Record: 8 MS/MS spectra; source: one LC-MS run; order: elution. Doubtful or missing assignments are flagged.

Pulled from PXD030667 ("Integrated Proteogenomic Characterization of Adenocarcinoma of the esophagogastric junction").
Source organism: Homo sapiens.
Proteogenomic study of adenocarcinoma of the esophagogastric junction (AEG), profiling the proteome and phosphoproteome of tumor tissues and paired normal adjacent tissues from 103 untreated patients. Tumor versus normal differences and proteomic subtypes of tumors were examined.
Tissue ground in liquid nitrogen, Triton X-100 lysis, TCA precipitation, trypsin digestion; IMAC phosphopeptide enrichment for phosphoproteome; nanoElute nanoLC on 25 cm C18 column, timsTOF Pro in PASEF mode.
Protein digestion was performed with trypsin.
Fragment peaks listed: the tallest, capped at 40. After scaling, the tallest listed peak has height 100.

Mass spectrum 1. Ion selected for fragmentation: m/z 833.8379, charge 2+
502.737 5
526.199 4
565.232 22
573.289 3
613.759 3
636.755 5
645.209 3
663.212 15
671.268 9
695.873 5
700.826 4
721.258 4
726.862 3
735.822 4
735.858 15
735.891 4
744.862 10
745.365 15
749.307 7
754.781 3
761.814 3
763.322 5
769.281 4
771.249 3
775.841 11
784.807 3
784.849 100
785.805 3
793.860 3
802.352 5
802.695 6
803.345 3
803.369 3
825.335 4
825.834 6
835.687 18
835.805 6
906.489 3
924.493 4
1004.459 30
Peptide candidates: {"VKS[Phospho]ST[Phospho]PPRQS[Phospho]PSR": "speculative", "VKS[Phospho]ST[Phospho]PPRQSPS[Phospho]R": "speculative"}
Positional isomers that this scan does not fully resolve.
Neutral mass: 1665.661 Da
Assignments, taking the likeliest candidate: y8^2 (502.737) | y4 (526.199) | b5-H3PO4 (565.232) | y10^2 (636.755) | b5 (663.212) | y11-H3PO4^2 (671.268) | parent-H3PO4^2 (784.849) | y8-H3PO4 (906.489) | y8 (1004.459)

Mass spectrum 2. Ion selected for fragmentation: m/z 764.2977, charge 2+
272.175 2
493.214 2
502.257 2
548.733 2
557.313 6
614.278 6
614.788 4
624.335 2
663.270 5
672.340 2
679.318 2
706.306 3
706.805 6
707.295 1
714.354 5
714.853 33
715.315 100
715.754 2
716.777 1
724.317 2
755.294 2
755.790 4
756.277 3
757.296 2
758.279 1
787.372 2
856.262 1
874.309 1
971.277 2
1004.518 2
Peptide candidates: {"SDLES[Phospho]EDDERPR": "firm"}
Error: -5.1 ppm
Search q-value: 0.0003
Neutral mass: 1526.581 Da
Assignments: y2 (272.175) | y8-H3PO4^2 (493.214) | y4 (557.313) | y10-H3PO4^2 (614.278) | y10^2 (663.270) | y5 (672.340) | parent-H3PO4^2 (715.315) | parent-H2O^2 (755.294) | parent-NH3^2 (755.790) | b7-H3PO4 (758.279) | y6 (787.372) | b7 (856.262) | b8 (971.277)

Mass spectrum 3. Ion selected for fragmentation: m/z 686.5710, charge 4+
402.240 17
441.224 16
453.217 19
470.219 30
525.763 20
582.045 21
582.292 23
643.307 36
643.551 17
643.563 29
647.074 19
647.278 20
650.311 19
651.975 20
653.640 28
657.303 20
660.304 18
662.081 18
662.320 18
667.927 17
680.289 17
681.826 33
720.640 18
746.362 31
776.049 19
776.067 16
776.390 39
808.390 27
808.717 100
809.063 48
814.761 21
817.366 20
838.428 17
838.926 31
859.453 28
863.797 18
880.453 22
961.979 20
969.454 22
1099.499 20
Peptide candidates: {"ATFPDKEPT[Phospho]PPPITSSHLPSHFMK with an M+1 precursor": "speculative", "AT[Phospho]FPDKEPTPPPITSSHLPSHFMK with an M+1 precursor": "speculative"}
Positional isomers that this scan does not fully resolve.
Neutral mass: 2742.255 Da (M+1 peak)
Assignments, taking the likeliest candidate: b11-H3PO4^2 (582.292) | b6-NH3 (643.307) | y17^3 (651.975) | parent-H2O^4 (681.826) | y6 (746.362) | y20^3 (776.049) | y20^3 iso1 (776.390) | y21^3 (808.390) | y15^2 (838.428) | y15^2 iso1 (838.926) | y7 (859.453) | b9-H3PO4 (969.454)

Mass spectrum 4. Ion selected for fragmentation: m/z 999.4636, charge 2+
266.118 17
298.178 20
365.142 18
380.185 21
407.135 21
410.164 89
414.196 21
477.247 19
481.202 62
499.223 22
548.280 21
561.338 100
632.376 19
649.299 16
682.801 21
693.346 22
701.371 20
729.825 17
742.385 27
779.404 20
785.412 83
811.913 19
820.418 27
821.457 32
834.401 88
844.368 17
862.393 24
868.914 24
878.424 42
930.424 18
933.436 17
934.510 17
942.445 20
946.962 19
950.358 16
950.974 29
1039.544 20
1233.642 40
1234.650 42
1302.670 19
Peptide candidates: {"ENSPAVS[Phospho]PTTNSTAPFGLK": "good"}
Error: -0.8 ppm
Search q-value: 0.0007
Neutral mass: 1996.913 Da
Assignments: b4-H2O (410.164) | PTTN internal (414.196) | b5-H2O (481.202) | y5 (561.338) | y6 (632.376) | y14-H3PO4^2 (701.371) | y16-H3PO4^2 (785.412) | y16^2 (834.401) | y17-H2O^2 (868.914) | y9 (934.510) | y12 (1233.642) | y12 iso1 (1234.650) | y13-H3PO4 (1302.670)

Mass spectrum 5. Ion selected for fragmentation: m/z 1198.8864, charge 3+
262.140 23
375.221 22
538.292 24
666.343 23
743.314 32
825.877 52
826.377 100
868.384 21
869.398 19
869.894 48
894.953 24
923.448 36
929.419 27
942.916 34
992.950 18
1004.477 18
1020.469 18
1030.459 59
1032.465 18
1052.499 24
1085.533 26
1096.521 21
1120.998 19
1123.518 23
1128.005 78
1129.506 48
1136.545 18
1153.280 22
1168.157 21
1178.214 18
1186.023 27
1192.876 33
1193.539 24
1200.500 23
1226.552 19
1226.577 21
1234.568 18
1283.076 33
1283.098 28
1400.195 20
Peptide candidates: {"SVPS[Phospho]PGPLNTPVNPSSVM[Oxidation]SPAGSSQAEEQQYLDK": "fair", "S[Phospho]VPSPGPLNTPVNPSSVM[Oxidation]SPAGSSQAEEQQYLDK": "speculative", "SVPSPGPLNT[Phospho]PVNPSSVM[Oxidation]SPAGSSQAEEQQYLDK": "speculative"}
Positional isomers that this scan does not fully resolve.
Neutral mass: 3593.637 Da
Assignments, taking the likeliest candidate: y2 (262.140) | y3 (375.221) | y4 (538.292) | y5 (666.343) | y15^2 (825.877) | y15^2 iso1 (826.377) | y16^2 (869.398) | y7 (923.448) | b9 (929.419) | y17^2 (942.916) | b10 (1030.459) | y8 (1052.499) | y9 (1123.518) | y21^2 (1128.005) | parent-H2O^3 (1192.876) | b12 (1226.577) | y23^2 (1234.568) | y24^2 (1283.098)

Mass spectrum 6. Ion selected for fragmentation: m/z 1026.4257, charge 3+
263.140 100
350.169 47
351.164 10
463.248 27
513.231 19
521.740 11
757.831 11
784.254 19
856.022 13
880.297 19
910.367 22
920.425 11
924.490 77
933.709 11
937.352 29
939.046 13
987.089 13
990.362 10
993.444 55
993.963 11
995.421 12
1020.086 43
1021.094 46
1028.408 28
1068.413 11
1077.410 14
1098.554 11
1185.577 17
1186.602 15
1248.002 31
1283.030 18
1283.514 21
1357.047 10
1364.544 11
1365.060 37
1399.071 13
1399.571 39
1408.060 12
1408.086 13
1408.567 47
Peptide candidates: unidentified
Neutral mass: 3076.255 Da

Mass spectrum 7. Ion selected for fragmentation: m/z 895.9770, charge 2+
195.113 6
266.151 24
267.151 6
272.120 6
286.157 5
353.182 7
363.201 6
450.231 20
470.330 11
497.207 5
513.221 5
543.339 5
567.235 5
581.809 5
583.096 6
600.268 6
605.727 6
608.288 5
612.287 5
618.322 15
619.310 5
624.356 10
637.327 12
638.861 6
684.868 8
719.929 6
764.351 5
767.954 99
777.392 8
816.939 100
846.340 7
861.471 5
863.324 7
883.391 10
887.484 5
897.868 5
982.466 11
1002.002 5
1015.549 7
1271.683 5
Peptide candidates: {"ASPPAPSPAPPAIS[Phospho]PIIK": "fair"}
Neutral mass: 1789.939 Da
Assignments: PP internal (195.113) | b4 (353.182) | PPAP internal (363.201) | PPAPS internal (450.231) | y4 (470.330) | y11-H3PO4^2 (543.339) | y5-H2O (619.310) | y5 (637.327) | y16-H3PO4^2 (767.954) | y16^2 (816.939) | y9 (1015.549)

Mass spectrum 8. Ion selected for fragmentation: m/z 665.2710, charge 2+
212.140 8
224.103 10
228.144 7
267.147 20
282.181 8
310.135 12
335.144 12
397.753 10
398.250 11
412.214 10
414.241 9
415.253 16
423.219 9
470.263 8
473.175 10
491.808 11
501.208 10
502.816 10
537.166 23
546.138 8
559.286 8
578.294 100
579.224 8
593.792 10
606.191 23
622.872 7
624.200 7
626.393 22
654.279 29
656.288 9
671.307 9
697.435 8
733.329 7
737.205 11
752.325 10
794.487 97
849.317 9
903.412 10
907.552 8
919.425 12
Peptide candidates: {"S[Phospho]PGNTSQPPAFF": "good"}
Error: -12.3 ppm
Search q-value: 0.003
Neutral mass: 1328.527 Da
Assignments: b3-H3PO4 (224.103) | b5 (537.166) | y5 (578.294) | b6-H2O (606.191) | b6 (624.200) | b7-H3PO4 (654.279) | b8 (849.317) | b10-H3PO4 (919.425)